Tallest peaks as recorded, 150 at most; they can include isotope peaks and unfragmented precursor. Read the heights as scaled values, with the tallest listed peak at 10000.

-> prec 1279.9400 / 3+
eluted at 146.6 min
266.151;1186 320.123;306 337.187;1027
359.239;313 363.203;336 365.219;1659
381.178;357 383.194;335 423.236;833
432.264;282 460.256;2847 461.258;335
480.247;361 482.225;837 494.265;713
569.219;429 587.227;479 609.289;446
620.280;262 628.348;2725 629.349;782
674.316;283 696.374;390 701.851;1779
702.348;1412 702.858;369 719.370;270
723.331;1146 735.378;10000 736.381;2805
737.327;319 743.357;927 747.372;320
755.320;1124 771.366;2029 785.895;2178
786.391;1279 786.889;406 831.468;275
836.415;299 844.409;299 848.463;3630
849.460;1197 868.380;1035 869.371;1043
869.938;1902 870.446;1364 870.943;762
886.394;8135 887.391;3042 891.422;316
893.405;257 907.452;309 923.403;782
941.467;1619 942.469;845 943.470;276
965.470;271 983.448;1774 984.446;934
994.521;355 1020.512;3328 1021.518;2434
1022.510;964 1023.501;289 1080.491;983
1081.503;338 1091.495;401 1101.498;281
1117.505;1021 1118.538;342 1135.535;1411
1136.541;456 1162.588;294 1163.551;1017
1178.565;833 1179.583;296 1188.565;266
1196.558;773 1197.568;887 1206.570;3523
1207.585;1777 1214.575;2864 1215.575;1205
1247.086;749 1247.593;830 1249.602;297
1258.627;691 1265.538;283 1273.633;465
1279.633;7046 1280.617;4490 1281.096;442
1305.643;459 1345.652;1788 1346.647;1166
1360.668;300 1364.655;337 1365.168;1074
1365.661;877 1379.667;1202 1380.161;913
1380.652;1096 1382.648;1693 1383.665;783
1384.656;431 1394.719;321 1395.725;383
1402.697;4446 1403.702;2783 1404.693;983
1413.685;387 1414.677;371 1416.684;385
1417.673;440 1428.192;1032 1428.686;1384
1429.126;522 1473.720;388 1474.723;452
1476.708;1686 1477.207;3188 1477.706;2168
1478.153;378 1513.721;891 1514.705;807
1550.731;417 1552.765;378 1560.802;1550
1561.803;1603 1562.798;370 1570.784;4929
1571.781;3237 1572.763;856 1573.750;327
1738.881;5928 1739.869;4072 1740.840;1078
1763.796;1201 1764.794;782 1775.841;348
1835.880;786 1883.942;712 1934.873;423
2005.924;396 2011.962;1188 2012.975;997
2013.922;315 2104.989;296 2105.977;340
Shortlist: {"DPPAVENYPPPPAPAPTDGSEPAPAPVADGDIPSQFTR": 0.98}
Modified residues: none
Elemental formula: C171H253N43O58
Theoretical neutral mass: 3836.8170 Da
Matched intensity: 62%
Cleavages seen: 21 of 37
Species: Homo sapiens
Neutral mass: 3836.798 Da
Order not fixed by the main ion series: D1-A4, P11-A13, P14-A15, P16-D18, G19-E21, P22-A23, G30-D31, P33-Q35, F36-R38
Ions assigned: 423.236 = y3, 735.378 = y6, 848.463 = y7, 1020.512 = y9, 1135.535 = y10, 1206.570 = y11, 1305.643 = y12, 1402.697 = y13, 701.851 = y13^2+, 1473.720 = y14, 1570.784 = y15, 785.895 = y15^2+, 1738.881 = y17, 869.938 = y17^2+, 2011.962 = y20, 1247.086 = y25^2+, 1379.667 = y28^2+, 1428.192 = y29^2+, 1476.708 = y30^2+, 381.178 = b4, 480.247 = b5, 609.289 = b6, 723.331 = b7, 886.394 = b8, 983.448 = b9, 1080.491 = b10, 1345.652 = b13, 1513.721 = b15, 1188.565 = y11-H2O, 1552.765 = y15-H2O, 868.380 = b8-H2O, 869.371 = b8-NH3, 266.151 = internal-PPA, 337.187 = internal-PAPA, 363.203 = internal-PPPA, 365.219 = internal-PPAV, 383.194 = internal-PVAD, 460.256 = internal-PPPPA, 482.225 = internal-PAPTD, 587.227 = internal-PTDGSE, 674.316 = internal-PAVENY, 461.258 = internal-PPPPA isotope, 702.348 = y13^2+ isotope, 736.381 = y6 isotope, 786.391 = y15^2+ isotope, 786.889 = y15^2+ 2nd isotope, 849.460 = y7 isotope, 870.446 = y17^2+ isotope, 870.943 = y17^2+ 2nd isotope, 887.391 = b8 isotope, 984.446 = b9 isotope, 1021.518 = y9 isotope, 1081.503 = b10 isotope, 1136.541 = y10 isotope, 1247.593 = y25^2+ isotope, 1346.647 = b13 isotope, 1380.161 = y28^2+ isotope, 1380.652 = y28^2+ 2nd isotope, 1403.702 = y13 isotope, 1428.686 = y29^2+ isotope, 1474.723 = y14 isotope, 1477.207 = y30^2+ isotope, 1477.706 = y30^2+ 2nd isotope, 1571.781 = y15 isotope, 2012.975 = y20 isotope

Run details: Origin (species): Homo sapiens. Sample details: strain: OVISE; material: cultured cells; genotype: ARID1A mutant with tet-inducible wild-type ARID1A; treatment: vehicle (DMSO); time: 96 h; medium: RPMI 1640 with 10% fetal calf serum. The protease here was trypsin. Peptides were fragmented with HCD.